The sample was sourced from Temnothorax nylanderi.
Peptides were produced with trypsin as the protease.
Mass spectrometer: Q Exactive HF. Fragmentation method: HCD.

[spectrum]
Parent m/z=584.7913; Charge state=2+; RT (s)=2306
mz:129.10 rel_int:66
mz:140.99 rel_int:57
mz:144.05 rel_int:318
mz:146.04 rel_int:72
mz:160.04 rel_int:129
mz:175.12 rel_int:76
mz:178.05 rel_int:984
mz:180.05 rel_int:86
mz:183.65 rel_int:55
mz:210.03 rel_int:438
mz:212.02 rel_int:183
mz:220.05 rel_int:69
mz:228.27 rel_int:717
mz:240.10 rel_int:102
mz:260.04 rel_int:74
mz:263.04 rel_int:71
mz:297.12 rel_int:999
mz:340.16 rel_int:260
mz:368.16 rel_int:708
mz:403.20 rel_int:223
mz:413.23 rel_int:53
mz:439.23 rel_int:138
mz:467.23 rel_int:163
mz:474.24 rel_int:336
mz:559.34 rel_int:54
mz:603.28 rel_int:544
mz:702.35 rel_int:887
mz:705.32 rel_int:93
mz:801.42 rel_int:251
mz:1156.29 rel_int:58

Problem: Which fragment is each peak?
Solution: 175.12 y1 | 240.10 b2 | 297.12 b3 | 340.16 a4 | 368.16 b4 | 403.20 y4 | 439.23 a5 | 467.23 b5 | 474.24 y5 | 603.28 y6 | 702.35 y7 | 801.42 y8

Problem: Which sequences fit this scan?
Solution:
1. [-17.0265]-QQGAVVEAGGNR (0.99)

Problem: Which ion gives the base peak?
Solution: What appears at m/z 297.12 is b3, namely the first 3 residues (QQG), charge 1+.